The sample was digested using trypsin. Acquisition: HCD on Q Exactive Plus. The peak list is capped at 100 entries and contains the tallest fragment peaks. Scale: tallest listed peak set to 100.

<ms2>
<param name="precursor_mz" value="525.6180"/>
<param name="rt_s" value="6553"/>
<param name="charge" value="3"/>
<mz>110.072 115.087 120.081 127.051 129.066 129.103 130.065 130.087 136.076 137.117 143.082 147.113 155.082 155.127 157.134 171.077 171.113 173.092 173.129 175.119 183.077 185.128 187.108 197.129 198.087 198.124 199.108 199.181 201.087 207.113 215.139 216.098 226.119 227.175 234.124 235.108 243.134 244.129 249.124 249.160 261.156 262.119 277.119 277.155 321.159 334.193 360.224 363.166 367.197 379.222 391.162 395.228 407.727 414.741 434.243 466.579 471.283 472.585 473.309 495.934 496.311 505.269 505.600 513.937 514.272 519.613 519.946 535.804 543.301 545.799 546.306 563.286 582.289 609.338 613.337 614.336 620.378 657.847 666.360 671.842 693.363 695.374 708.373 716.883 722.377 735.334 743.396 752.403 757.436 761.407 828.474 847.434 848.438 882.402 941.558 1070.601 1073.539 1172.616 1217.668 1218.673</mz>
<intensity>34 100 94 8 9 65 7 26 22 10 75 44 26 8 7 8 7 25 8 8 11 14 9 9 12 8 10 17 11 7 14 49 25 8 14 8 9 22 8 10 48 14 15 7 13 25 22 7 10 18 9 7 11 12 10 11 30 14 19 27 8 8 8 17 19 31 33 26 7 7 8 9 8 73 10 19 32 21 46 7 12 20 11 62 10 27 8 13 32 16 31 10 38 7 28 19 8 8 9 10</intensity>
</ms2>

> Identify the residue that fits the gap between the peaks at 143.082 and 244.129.
Subtraction gives 101.047, which matches the residue mass of threonine (T) (101.048).

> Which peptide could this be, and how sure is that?
AATNFELAHFLVNK
Posterior probability: 99%

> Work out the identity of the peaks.
110.072 [Imm-H], 115.087 [a2], 120.081 [Imm-F], 129.103 [y1-H2O], 130.087 [y1-NH3], 143.082 [b2], 147.113 [y1], 155.082 [internal AT-H2O], 157.134 [internal LA-CO], 173.092 [internal AT], 185.128 [internal LA], 198.087 [internal TN-H2O], 215.139 [internal EL-CO], 216.098 [internal TN], 226.119 [b3-H2O], 234.124 [internal NF-CO], 243.134 [internal EL], 244.129 [b3], 249.124 [internal FE-CO], 261.156 [y2], 262.119 [internal NF], 277.119 [internal FE], 360.224 [y3], 363.166 [internal TNF], 379.222 [y6++], 391.162 [internal NFE], 414.741 [y7++], 471.283 [y8++], 473.309 [y4], 519.613 [precursor-H2O+++], 519.946 [precursor-NH3+++], 535.804 [y9++], 609.338 [y10++], 620.378 [y5], 657.847 [b12++], 666.360 [y11++], 708.373 [y12-NH3++], 716.883 [y12++], 743.396 [y13-H2O++], 752.403 [y13++], 757.436 [y6], 828.474 [y7], 941.558 [y8], 1070.601 [y9], 1217.668 [y10], 1218.673 [y10 M+1]